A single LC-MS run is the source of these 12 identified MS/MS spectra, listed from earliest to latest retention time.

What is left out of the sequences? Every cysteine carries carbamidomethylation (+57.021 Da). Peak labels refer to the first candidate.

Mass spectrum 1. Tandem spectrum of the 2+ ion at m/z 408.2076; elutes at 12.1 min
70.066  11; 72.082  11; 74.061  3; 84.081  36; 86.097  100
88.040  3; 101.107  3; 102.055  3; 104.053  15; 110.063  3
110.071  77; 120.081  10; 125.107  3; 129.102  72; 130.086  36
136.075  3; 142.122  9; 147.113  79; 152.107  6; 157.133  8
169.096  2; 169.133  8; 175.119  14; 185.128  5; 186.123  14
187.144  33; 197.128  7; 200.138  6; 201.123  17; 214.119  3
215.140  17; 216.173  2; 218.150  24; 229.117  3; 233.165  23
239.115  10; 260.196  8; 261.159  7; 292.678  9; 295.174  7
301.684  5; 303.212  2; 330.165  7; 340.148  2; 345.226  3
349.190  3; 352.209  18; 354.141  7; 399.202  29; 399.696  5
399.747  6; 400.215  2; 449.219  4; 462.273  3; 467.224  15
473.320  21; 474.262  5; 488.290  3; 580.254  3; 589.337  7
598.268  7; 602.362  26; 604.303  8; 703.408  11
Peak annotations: 86.097 is L/I immonium; 147.113 is y(1); 110.071 is H immonium; 129.102 is y(1)-H2O; 84.081 is K-NH3 immonium; 130.086 is y(1)-NH3; 399.202 is precursor-H2O^2+; 218.150 is y(2); 201.123 is y(2)-NH3; 104.053 is M immonium; 467.224 is b(4); 239.115 is b(2); 354.141 is b(3); 598.268 is b(5); 330.165 is internal TDL; 200.138 is y(2)-H2O; 399.696 is precursor-NH3^2+; 229.117 is internal DL; 349.190 is y(3); 74.061 is T immonium; 88.040 is D immonium; 580.254 is b(5)-H2O; 462.273 is y(4); 101.107 is K immonium
Match: HTDLMAK [high, 99%]

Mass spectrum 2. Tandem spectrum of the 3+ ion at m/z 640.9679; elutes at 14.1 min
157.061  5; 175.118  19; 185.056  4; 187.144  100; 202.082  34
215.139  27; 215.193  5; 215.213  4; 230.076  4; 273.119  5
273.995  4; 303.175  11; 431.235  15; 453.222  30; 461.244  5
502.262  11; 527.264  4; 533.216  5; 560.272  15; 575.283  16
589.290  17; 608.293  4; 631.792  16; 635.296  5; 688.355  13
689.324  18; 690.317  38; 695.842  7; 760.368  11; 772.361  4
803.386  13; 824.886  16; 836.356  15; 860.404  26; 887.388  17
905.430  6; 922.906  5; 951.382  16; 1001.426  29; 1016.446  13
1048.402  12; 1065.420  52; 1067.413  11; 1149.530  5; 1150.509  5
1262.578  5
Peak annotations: 690.317 is y(6); 202.082 is b(2); 453.222 is y(8)^2+; 860.404 is y(15)^2+; 175.118 is y(1); 631.792 is y(11)^2+; 575.283 is y(5); 824.886 is y(14)^2+; 1016.446 is b(9); 760.368 is y(13)^2+; 695.842 is y(12)^2+; 905.430 is y(8); 273.119 is b(3); 1262.578 is y(11); 635.296 is precursor-NH3^3+; 461.244 is y(4); 1149.530 is y(10); 185.056 is b(2)-NH3
Match: SNAEEKLEDSKDNSQAR [high, 99%]
Likely co-fragmented peptide: TLNDM[Oxidation]EEQQR [z=2] - 215.139 is b(2); 303.175 is y(2); 431.235 is y(3); 560.272 is y(4); 836.356 is y(6); 951.382 is y(7); 1065.420 is y(8)

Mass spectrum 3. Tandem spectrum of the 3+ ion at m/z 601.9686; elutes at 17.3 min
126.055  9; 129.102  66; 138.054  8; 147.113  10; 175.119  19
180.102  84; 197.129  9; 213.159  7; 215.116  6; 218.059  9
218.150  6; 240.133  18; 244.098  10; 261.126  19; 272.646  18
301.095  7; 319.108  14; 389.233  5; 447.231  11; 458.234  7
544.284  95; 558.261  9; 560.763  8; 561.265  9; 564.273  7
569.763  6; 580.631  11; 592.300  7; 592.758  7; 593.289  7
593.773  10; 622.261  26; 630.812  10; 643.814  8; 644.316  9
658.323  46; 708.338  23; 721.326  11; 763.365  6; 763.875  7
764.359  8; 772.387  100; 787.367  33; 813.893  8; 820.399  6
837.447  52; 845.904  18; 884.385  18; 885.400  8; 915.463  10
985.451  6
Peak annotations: 772.387 is y(13)^2+; 544.284 is y(5); 658.323 is y(6); 787.367 is y(7); 708.338 is y(12)^2+; 175.119 is y(1); 261.126 is b(2); 845.904 is y(14)^2+; 272.646 is y(5)^2+; 580.631 is precursor-CH4SO^3+; 447.231 is y(4); 630.812 is b(10)^2+; 915.463 is y(8); 197.129 is b(2)-CH4SO; 644.316 is y(11)^2+ 13C; 643.814 is y(11)^2+; 763.875 is y(13)-NH3^2+; 458.234 is y(8)^2+; 564.273 is y(14)^3+; 215.116 is y(4)-H2O^2+
Match: IM[Oxidation]KEELEKENPGNTR [high, 99%]

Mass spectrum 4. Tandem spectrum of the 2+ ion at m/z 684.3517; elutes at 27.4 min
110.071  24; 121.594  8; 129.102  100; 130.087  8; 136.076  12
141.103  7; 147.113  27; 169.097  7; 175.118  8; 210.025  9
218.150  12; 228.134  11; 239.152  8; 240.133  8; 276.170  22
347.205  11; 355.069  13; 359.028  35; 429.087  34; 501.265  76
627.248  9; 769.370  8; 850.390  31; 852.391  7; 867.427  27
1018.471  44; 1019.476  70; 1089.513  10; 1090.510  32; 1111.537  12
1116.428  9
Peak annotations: 129.102 is y(1)-H2O; 501.265 is y(5); 147.113 is y(1); 867.427 is b(7); 136.076 is Y immonium; 218.150 is y(2); 1111.537 is y(10); 130.087 is y(1)-NH3; 240.133 is b(2)-NH3; 239.152 is b(2)-H2O
Match: KQGNYYIPGEAK [fairly high, 90%]

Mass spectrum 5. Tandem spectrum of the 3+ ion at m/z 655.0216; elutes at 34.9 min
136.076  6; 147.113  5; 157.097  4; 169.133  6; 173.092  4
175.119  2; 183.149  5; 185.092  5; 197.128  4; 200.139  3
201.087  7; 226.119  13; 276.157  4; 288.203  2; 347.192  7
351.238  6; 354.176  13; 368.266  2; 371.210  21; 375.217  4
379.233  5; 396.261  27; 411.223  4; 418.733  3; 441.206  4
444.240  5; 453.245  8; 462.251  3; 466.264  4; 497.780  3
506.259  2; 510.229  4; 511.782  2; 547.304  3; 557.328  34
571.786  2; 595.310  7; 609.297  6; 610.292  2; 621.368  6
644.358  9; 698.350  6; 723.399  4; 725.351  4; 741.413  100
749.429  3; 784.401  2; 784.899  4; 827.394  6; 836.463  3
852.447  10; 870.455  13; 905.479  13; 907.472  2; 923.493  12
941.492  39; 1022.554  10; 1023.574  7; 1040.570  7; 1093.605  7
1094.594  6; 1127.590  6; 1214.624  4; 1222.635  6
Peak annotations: 741.413 is y(7); 941.492 is y(9); 557.328 is y(5); 396.261 is b(4); 371.210 is y(7)^2+; 905.479 is b(9)-H2O; 226.119 is internal PQ; 354.176 is internal PQQ; 870.455 is y(8); 923.493 is b(9); 1022.554 is b(10); 852.447 is y(8)-H2O; 644.358 is y(6); 453.245 is b(9)-H2O^2+; 1093.605 is b(11); 347.192 is y(3); 1040.570 is y(10); 595.310 is internal PSPLAE; 201.087 is internal AE; 169.133 is internal PV-CO; 1222.635 is b(12); 1127.590 is y(11); 621.368 is b(6); 185.092 is internal PS; 147.113 is y(1); 379.233 is b(4)-NH3; 1214.624 is y(12); 411.223 is internal PLAE; 197.128 is internal PV; 441.206 is internal PQQS; 723.399 is y(7)-H2O; 375.217 is b(7)^2+; 276.157 is y(2); 466.264 is internal PSPLA; 173.092 is internal AE-CO; 157.097 is internal PS-CO; 462.251 is b(9)^2+; 547.304 is b(11)^2+; 749.429 is b(7); 200.139 is b(2); 836.463 is b(8); 418.733 is b(8)^2+; 511.782 is b(10)^2+; 784.401 is y(15)^2+; 368.266 is a(4)
Match: KAPVPQQSSVAEPSPLAEK [high, 99%]

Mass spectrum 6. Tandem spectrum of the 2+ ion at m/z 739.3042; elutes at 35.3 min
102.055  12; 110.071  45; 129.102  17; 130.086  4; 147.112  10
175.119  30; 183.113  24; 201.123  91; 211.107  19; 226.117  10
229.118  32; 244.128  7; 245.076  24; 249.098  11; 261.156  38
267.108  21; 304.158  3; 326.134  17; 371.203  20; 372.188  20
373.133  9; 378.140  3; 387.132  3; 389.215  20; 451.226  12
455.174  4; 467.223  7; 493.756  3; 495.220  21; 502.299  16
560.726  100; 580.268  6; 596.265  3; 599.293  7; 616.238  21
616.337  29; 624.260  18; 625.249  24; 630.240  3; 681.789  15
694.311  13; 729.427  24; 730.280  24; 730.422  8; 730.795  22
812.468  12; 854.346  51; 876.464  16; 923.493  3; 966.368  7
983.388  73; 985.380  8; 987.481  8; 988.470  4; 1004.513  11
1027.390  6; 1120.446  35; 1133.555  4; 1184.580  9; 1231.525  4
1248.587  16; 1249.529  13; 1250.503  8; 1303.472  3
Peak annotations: 560.726 is y(8)^2+; 201.123 is a(2); 983.388 is y(7); 854.346 is y(6); 110.071 is H immonium; 1120.446 is y(8); 229.118 is b(2); 175.119 is y(1); 625.249 is y(9)^2+; 730.795 is precursor-NH3^2+; 495.220 is b(4); 616.238 is y(9)-H2O^2+; 267.108 is internal EH; 211.107 is b(2)-H2O; 624.260 is b(5); 681.789 is y(10)^2+; 694.311 is y(5); 102.055 is E immonium; 451.226 is y(3); 249.098 is internal EH-H2O; 467.223 is a(4); 966.368 is y(7)-NH3; 580.268 is y(4); 1027.390 is b(8); 596.265 is a(5); 1303.472 is b(10); 304.158 is y(2)
Match: DLEHECNEFER [high, 99%]
Likely co-fragmented peptide: EVDEQM[Oxidation]LNIQNK [z=2] - 147.112 is y(1); 261.156 is y(2); 389.215 is y(3); 502.299 is y(4); 616.337 is y(5); 729.427 is y(6); 876.464 is y(7); 1004.513 is y(8); 1133.555 is y(9); 1248.587 is y(10)

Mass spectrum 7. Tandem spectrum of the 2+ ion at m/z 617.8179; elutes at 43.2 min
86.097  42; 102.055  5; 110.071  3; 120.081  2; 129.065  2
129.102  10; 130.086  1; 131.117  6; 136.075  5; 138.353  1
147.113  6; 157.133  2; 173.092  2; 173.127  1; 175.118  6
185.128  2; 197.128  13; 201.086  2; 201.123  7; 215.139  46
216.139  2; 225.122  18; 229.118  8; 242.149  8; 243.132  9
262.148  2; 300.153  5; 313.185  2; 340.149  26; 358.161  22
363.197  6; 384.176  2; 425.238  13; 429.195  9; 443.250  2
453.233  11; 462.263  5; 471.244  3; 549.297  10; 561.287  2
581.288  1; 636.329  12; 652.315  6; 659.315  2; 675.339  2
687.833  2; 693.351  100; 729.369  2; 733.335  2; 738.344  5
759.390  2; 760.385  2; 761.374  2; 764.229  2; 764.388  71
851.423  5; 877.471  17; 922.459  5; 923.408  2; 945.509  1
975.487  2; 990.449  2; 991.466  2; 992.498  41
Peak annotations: 693.351 is y(7); 764.388 is y(8); 215.139 is a(2); 86.097 is L/I immonium; 992.498 is y(10); 340.149 is b(3)-H2O; 358.161 is b(3); 225.122 is b(2)-H2O; 877.471 is y(9); 636.329 is y(6); 453.233 is b(4)-H2O; 549.297 is y(5); 243.132 is b(2); 242.149 is internal LAG; 229.118 is internal ID; 201.123 is internal VT; 363.197 is y(3); 175.118 is y(1); 462.263 is y(4); 102.055 is a(1); 300.153 is internal DLA; 471.244 is b(4); 157.133 is internal LA-CO; 262.148 is y(2); 443.250 is a(4); 185.128 is internal LA; 675.339 is y(7)-H2O; 216.139 is a(2) 13C; 129.065 is internal AG; 581.288 is b(6)-H2O; 173.127 is internal VT-CO
Match: EIDLAGSSVTSR [high, 99%]

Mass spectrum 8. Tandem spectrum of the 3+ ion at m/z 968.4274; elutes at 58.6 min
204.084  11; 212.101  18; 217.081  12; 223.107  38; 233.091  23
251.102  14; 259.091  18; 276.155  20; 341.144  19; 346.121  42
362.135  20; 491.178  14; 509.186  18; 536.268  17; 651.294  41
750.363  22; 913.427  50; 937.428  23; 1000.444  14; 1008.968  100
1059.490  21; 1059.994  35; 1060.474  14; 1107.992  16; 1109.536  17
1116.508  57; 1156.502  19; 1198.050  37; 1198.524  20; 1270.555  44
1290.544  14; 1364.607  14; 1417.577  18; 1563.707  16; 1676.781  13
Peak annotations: 1008.968 is y(17)^2+; 1116.508 is y(19)^2+; 346.121 is internal SEE; 223.107 is a(2); 1198.050 is y(20)^2+; 1059.994 is y(18)^2+ 13C; 233.091 is b(2)-H2O; 1059.490 is y(18)^2+; 362.135 is b(3)-H2O; 341.144 is internal PNE; 212.101 is internal PN; 509.186 is b(4); 259.091 is internal EE; 1563.707 is y(13); 1107.992 is y(19)-NH3^2+; 1364.607 is y(11); 251.102 is b(2); 1000.444 is y(17)-NH3^2+; 491.178 is b(4)-H2O; 1676.781 is y(14); 217.081 is internal SE
Match: YSEEYNTPNELAQSYKEDGNFNYK [fairly high, 90%]

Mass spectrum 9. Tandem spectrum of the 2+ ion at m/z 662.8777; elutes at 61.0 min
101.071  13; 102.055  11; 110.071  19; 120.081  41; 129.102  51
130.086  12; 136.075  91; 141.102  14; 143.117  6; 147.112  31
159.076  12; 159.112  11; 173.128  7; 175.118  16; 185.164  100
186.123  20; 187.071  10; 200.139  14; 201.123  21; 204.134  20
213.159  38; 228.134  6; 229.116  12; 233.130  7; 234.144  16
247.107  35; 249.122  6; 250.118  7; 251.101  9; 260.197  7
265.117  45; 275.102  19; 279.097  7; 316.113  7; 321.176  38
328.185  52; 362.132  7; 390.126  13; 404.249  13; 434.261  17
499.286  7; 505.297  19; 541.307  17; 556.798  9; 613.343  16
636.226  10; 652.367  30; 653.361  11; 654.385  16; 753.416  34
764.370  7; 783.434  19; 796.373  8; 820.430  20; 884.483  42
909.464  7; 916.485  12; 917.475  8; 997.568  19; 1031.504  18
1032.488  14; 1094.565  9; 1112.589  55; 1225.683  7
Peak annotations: 185.164 is a(2); 1112.589 is y(10); 328.185 is b(3); 129.102 is y(1)-H2O; 884.483 is y(8); 213.159 is b(2); 147.112 is y(1); 186.123 is y(2)-H2O; 204.134 is y(2); 783.434 is y(7); 110.071 is H immonium; 997.568 is y(9); 541.307 is y(5); 613.343 is y(11)^2+; 654.385 is y(6); 404.249 is y(4); 130.086 is y(1)-NH3; 102.055 is E immonium; 556.798 is y(10)^2+; 1225.683 is y(11); 499.286 is y(9)^2+
Match: VLDLTELHSLGK [high, 99%]
Likely co-fragmented peptide: EYDYTFAISSK [z=2] - 234.144 is y(2); 321.176 is y(3); 434.261 is y(4); 505.297 is y(5); 652.367 is y(6); 753.416 is y(7); 1031.504 is y(9)

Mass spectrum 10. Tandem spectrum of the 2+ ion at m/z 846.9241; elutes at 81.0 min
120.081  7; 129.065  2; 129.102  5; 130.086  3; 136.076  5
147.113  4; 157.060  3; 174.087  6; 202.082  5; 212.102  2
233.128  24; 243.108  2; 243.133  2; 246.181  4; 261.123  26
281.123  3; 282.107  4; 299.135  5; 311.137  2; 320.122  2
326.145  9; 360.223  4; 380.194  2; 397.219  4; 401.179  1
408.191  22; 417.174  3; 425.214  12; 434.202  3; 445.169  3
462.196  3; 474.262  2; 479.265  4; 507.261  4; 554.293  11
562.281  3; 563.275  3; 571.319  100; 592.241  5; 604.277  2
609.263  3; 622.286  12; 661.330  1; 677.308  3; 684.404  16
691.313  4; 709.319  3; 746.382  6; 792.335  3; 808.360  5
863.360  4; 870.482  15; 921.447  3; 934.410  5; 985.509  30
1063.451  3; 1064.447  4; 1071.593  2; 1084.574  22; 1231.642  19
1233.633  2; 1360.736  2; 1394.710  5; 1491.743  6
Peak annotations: 571.319 is y(5); 985.509 is y(8); 261.123 is internal PY; 233.128 is internal PY-CO; 408.191 is internal PYF; 1084.574 is y(9); 1231.642 is y(10); 684.404 is y(6); 870.482 is y(7); 425.214 is internal PNNV; 622.286 is internal PYFVD; 554.293 is y(5)-NH3; 326.145 is internal PNN; 120.081 is F immonium; 174.087 is a(2); 1491.743 is y(12); 746.382 is y(12)^2+; 129.102 is y(1)-H2O; 136.076 is Y immonium; 808.360 is internal PYFVDW; 592.241 is b(5)-NH3; 202.082 is b(2); 299.135 is b(3); 1394.710 is y(11); 691.313 is b(6)-NH3; 147.113 is y(1); 507.261 is internal PYFV; 246.181 is y(2); 360.223 is y(3); 282.107 is b(3)-NH3; 609.263 is b(5); 281.123 is b(3)-H2O; 130.086 is y(1)-NH3; 445.169 is b(4)-NH3; 462.196 is b(4); 434.202 is a(4); 474.262 is y(4); 212.102 is internal PN; 311.137 is internal YF; 401.179 is internal VDW
Match: NSPYFVDWIPNNVK [high, 99%]
Likely co-fragmented peptide: KPLNQIFTQFAALEAADDGSGDVK [z=3] - 562.281 is y(6); 677.308 is y(7); 792.335 is y(8); 934.410 is y(10); 1063.451 is y(11)

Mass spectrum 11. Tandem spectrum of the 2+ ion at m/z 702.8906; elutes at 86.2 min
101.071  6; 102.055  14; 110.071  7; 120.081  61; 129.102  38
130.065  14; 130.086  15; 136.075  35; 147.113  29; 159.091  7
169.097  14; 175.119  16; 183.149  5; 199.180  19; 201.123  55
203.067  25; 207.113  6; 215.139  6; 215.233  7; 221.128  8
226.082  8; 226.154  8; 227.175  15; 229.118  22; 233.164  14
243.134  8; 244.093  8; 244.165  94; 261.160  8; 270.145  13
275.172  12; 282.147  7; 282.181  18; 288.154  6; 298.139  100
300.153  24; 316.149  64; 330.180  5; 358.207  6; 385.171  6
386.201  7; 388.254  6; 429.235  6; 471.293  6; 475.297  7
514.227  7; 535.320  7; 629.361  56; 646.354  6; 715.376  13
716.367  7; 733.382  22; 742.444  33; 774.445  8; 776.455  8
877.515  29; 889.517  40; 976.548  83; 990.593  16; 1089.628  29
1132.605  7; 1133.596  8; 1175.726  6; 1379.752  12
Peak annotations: 298.139 is b(3)-H2O; 244.165 is y(2); 976.548 is y(9); 316.149 is b(3); 120.081 is F immonium; 629.361 is y(6); 201.123 is internal SL; 889.517 is y(8); 129.102 is y(1)-H2O; 742.444 is y(7); 147.113 is y(1); 1089.628 is y(10); 203.067 is b(2); 199.180 is internal LL-CO; 130.086 is y(1)-NH3; 227.175 is internal LL; 233.164 is internal FL-CO; 226.154 is y(2)-H2O; 261.160 is internal FL; 386.201 is internal LGTN; 288.154 is a(3); 471.293 is y(4); 429.235 is b(4)
Match: DSLLSFLGTNIPK [high, 99%]
Likely co-fragmented peptide: EVALLTQIFLGAK [z=2] - 229.118 is b(2); 275.172 is y(3); 300.153 is b(3); 388.254 is y(4); 535.320 is y(5); 877.515 is y(8); 990.593 is y(9)

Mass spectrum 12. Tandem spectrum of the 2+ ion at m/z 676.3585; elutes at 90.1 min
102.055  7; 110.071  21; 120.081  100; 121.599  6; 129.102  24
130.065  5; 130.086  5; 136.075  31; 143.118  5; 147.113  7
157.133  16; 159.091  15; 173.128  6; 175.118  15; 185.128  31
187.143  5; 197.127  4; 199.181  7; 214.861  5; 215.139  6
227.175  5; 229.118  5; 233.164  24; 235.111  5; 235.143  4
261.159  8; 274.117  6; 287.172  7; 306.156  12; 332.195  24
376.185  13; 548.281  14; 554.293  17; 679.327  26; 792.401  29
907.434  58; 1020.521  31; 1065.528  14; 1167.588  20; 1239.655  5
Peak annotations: 120.081 is F immonium; 907.434 is y(7); 1020.521 is y(8); 185.128 is b(2); 792.401 is y(6); 679.327 is y(5); 332.195 is b(3); 233.164 is internal FL-CO; 1167.588 is y(9); 157.133 is a(2); 175.118 is y(1); 548.281 is y(4); 376.185 is internal FLD; 306.156 is y(2); 261.159 is internal FL; 102.055 is E immonium; 229.118 is internal LD
Match: LAFLDLMLEMR [high, 99%]

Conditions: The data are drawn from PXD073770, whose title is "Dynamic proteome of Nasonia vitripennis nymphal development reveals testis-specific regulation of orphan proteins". Sample species: Nasonia vitripennis. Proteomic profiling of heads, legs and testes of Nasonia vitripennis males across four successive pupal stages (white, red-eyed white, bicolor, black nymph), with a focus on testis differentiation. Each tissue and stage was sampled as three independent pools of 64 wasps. Protease: trypsin. MS/MS acquired on Q Exactive HF.